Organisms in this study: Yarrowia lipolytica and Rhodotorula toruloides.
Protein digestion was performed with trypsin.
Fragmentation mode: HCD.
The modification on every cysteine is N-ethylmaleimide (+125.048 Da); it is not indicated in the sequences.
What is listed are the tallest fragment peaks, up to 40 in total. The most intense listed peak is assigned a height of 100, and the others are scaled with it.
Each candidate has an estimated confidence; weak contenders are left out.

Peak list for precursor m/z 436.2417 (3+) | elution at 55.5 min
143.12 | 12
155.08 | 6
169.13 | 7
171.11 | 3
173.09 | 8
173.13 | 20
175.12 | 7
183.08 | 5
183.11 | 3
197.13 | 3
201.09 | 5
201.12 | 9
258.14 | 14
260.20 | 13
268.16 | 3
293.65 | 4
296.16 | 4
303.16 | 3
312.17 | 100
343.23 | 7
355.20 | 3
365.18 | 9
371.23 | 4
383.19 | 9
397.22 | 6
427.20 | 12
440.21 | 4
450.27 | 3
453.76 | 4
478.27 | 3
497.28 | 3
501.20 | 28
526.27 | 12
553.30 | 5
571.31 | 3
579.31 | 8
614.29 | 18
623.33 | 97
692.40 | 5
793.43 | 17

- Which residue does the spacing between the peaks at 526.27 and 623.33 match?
  gap=97.06; residue=proline (P); residue mass=97.05

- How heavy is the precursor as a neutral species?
  1305.703 Da, the result of (m/z minus 1.00728) times 3.

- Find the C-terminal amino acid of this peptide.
  R, that is, arginine.

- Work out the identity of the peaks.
  143.12  internal IG-CO
169.13  internal PV-CO
171.11  internal IG
173.09  a2
173.13  internal LS-CO
175.12  y1
183.08  b2-H2O
183.11  internal LS-H2O
197.13  internal PV
201.09  b2
201.12  internal LS
258.14  internal SIG
268.16  internal GIP
296.16  b3-H2O
303.16  y5-H2O^2+
312.17  y5^2+
371.23  internal LSIG
383.19  b4-H2O
397.22  y7^2+
427.20  y3
453.76  y8^2+
497.28  y9^2+
526.27  y4
553.30  b6-H2O
571.31  b6
623.33  y5
793.43  y7

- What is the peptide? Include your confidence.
  EALSIGIPVDHR
Posterior probability: 0.99

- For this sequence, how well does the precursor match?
  Calc. m/z 436.2420, error -0.6 ppm.